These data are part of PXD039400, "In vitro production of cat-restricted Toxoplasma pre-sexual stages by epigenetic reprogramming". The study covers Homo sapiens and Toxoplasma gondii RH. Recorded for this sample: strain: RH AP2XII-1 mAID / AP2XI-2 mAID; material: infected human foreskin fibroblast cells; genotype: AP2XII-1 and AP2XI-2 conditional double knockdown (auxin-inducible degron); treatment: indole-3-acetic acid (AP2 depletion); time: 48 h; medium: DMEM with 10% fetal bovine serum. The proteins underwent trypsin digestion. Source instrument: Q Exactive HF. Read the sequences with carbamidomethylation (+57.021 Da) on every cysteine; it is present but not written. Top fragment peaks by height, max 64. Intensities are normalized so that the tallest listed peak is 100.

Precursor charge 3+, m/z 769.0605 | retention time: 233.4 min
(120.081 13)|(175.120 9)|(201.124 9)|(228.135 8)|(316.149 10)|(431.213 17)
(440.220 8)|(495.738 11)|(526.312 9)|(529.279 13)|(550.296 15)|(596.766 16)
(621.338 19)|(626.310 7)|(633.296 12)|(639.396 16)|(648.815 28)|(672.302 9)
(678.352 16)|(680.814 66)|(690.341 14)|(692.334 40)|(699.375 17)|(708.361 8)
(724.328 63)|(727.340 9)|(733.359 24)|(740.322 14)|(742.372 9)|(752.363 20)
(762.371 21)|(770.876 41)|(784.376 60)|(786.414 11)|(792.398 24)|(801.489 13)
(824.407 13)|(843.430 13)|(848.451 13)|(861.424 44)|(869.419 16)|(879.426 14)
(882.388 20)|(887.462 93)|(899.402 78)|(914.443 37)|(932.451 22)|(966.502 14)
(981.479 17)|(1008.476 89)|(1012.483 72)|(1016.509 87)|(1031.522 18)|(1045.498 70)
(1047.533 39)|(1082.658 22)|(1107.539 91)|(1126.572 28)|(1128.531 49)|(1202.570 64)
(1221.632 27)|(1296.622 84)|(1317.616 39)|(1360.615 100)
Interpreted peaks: y(1) = 175.120, y(4) = 526.312, y(5) = 639.396, y(7) = 914.443, y(8) = 1045.498, y(9)^2+ = 596.766, y(11) = 1360.615, y(11)^2+ = 680.814, y(12)^2+ = 724.328, y(9)-CH4SO = 1128.531, y(11)-CH4SO = 1296.622, y(11)-CH4SO^2+ = 648.815, y(11)-NH3^2+ = 672.302, y(12)-CH4SO^2+ = 692.334, imm(F) = 120.081
Peptide call: AILNFVTVSPAM[Oxidation]MCDLHTLR [good]
Chemical formula: C100H165N27O29S3; Theoretical neutral mass: 2304.1429 Da; Mass error: +7.3 ppm; Source protein: Rhoptry kinase family protein ROP11 (Incomplete catalytic triad) (BN1205_068600, B9Q8A9); Location: 314-333; Observed mass: 2304.160 Da; Residues whose order the peaks leave open: A1-V8, P10-A11, C14-D15, H17-L19
Further peaks fit a co-eluting peptide: AFDWETSFTYLR/2 at m/z 768.37, with y(6) = 786.414, y(7) = 887.462, y(8) = 1016.509, y(10) = 1317.616